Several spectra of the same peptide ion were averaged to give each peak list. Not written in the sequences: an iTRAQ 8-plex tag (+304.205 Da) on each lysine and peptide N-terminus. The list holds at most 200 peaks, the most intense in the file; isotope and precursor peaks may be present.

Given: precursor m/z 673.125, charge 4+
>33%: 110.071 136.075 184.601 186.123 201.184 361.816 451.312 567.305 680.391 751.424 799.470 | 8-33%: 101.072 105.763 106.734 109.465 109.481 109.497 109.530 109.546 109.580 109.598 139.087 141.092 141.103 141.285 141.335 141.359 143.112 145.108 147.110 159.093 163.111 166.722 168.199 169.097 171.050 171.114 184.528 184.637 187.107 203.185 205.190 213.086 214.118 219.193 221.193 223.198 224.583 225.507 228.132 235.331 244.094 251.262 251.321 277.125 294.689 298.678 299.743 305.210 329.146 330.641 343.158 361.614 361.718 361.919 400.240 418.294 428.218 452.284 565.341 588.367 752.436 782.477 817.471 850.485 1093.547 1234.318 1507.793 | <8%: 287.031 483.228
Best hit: FDLAVQDVNVLLGSDPNHK
Conf.: high, 99%
Chemical formula: C106[13C]14H193N31[15N]2O36
Theoretical neutral mass: 2688.4696 Da
Bonds covered: 9 of 18
Source protein: Protein CLMP1 (CLMP1, O48802)
Position in protein: 141-159
Protein's organism: Arabidopsis thaliana
Order not fixed by the main ion series: Q6-D7, V8-D15, P16-N17
Annotated peaks: 101.072 imm Q, 110.071 imm H, 294.689 y2 2+, 305.210 whole tag, 329.146 internal-DVN, 343.158 internal-VQD, 400.240 y4 2+, 428.218 internal-DVNV, 451.312 y1, 452.284 b1, 567.305 b2, 588.367 y2, 680.391 b3, 751.424 b4, 752.436 b4 isotope, 782.477 y4-NH3, 799.470 y4, 850.485 b5, 1093.547 b7

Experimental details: Taxon: Arabidopsis thaliana. How were the ions fragmented? By HCD.